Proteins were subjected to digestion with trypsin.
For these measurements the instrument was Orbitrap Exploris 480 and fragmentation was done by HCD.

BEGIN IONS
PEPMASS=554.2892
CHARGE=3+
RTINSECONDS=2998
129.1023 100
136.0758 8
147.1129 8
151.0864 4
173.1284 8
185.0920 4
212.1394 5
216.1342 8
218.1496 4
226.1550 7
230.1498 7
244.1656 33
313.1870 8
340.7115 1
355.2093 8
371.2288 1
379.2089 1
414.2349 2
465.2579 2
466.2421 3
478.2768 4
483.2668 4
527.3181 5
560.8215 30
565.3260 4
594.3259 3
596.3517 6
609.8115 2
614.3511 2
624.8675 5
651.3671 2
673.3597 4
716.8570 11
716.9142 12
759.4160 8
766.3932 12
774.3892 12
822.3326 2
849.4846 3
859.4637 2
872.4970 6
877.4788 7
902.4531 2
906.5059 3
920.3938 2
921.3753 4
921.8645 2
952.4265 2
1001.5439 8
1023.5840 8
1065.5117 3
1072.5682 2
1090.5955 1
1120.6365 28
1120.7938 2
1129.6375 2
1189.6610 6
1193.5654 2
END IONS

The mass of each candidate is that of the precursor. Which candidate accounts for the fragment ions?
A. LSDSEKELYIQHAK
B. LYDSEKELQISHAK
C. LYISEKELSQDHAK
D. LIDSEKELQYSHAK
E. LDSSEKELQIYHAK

LSDSEKELYIQHAK, option A.

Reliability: very high
Peak assignments:
129.1023,y1-H2O
136.0758,immonium Y
147.1129,y1
173.1284,a2
218.1496,y2
355.2093,y3
371.2288,int(KEL)
379.2089,int(IQH)
465.2579,y4-H2O
466.2421,y4-NH3
483.2668,y4
565.3260,y9²⁺
596.3517,y5
673.3597,y11²⁺
759.4160,y6
774.3892,y13²⁺
872.4970,y7
902.4531,b8
1001.5439,y8
1065.5117,b9
1129.6375,y9